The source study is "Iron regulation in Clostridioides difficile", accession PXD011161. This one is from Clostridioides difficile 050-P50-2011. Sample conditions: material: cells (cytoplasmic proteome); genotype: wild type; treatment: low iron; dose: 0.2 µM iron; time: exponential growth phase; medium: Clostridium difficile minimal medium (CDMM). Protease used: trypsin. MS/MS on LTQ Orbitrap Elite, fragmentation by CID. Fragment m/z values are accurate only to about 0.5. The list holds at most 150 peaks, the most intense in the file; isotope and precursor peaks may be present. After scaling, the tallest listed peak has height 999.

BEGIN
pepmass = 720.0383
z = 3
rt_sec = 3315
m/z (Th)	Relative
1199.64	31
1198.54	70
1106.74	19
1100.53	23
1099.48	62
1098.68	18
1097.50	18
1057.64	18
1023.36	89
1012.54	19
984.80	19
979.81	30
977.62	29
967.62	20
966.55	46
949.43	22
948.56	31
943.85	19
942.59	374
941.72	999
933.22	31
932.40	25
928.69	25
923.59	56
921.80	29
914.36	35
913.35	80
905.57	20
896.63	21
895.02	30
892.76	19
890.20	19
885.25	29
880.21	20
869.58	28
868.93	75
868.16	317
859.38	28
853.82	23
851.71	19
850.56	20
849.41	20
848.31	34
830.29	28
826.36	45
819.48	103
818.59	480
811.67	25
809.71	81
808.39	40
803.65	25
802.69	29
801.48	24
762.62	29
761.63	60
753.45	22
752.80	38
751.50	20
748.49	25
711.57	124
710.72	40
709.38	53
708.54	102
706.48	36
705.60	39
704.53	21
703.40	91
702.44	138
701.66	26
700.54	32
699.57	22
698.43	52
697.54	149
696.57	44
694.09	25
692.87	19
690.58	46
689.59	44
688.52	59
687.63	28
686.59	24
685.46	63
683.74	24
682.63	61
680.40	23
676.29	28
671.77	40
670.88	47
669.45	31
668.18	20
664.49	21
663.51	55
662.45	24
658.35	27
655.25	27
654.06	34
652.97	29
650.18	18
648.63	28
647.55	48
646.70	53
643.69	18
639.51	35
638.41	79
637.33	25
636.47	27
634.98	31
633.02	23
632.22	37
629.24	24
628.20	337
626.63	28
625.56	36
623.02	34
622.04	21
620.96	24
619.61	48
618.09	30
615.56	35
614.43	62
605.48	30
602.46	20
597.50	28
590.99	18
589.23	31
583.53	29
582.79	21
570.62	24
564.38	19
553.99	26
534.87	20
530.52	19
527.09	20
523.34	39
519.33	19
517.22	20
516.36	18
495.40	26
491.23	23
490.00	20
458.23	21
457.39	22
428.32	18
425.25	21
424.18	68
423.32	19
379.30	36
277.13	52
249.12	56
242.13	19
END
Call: LYFVNQTSVEGTIKDTNTK
Estimated confidence: confident
Chemical formula: C95H152N24O33; Precursor error: -1.1 ppm; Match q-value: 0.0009; Measured neutral mass: 2157.093 Da; Residues whose order the peaks leave open: N5-Q6, T7-E10, G11-K19
Peak annotations: 977.62 (y9), 697.54 (y13²⁺), 818.59 (y15²⁺), 868.16 (y16²⁺), 941.72 (y17²⁺), 628.20 (y17³⁺), 1023.36 (y18²⁺), 277.13 (b2), 424.18 (b3), 523.34 (b4), 809.71 (y15-H2O²⁺), 425.25 (b3 isotope)